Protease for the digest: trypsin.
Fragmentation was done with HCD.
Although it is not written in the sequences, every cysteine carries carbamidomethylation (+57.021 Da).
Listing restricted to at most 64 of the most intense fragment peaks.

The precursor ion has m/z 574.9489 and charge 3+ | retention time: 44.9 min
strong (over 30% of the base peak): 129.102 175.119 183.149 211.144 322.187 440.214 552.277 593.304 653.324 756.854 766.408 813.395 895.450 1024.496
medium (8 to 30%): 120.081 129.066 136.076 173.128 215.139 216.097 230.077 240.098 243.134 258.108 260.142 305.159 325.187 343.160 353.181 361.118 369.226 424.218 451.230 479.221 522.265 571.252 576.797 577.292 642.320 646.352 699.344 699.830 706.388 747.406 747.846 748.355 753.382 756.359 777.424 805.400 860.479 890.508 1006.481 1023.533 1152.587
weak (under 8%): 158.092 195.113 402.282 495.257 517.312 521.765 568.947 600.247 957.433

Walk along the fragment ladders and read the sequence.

From precursor m/z 574.9489 and charge 3+, the neutral mass comes to 1721.825 Da.

We read the y series from the C-terminus, starting from water plus a proton (19.018):
y1 175.119: +156.101 = R
y2 322.187: +147.068 = F
y3 451.230: +129.043 = E
y4 552.277: +101.047 = T
y5 653.324: +101.047 = T
y6 766.408: +113.084 = L/I
y7 895.450: +129.042 = E
y8 1024.496: +129.046 = tentatively E
y9 1152.587: +128.091 = K
Difference between MH+ and the last y ion: 570.25 = a gap that this step does not resolve

b fragments, read from the N-terminus, starting with one proton (1.007):
b2 211.144: +210.137 = possibly L/I + P
b3 325.187: +114.043 = N
b4 440.214: +115.027 = D
b5 571.252: +131.038 = M
b6 699.344: +128.092 = K
b8 957.433: +258.089 = tentatively E + E

Reading, N- to C-terminus: [210.137 Da]NDMK[129.046 Da]ELTTEFR (unresolved stretches are given as masses). L = Leu or Ile.

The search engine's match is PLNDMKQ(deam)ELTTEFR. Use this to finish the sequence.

PL accounts for the 210.137 gap (calc. 210.137).
Q(deam) accounts for the 129.046 gap (calc. 129.043).
Calculated mass 1721.829 Da; observed 1721.825 Da.

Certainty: near certain
Matched peaks:
mz,ion
175.119,y1
322.187,y2
451.230,y3
552.277,y4
653.324,y5
766.408,y6
895.450,y7
1024.496,y8
1152.587,y9
576.797,y9^2
642.320,y10^2
699.830,y11^2
756.854,y12^2
813.395,y13^2
211.144,b2
325.187,b3
440.214,b4
571.252,b5
699.344,b6
957.433,b8
479.221,b8^2
158.092,y1-NH3
305.159,y2-NH3
1006.481,y8-H2O
747.846,y12-H2O^2
183.149,a2
568.947,precursor-H2O^3
215.139,internal LT
230.077,internal ND
243.134,internal EL
260.142,internal MK
343.160,internal LND
361.118,internal NDM
120.081,immonium F
748.355,y12-H2O^2 iso1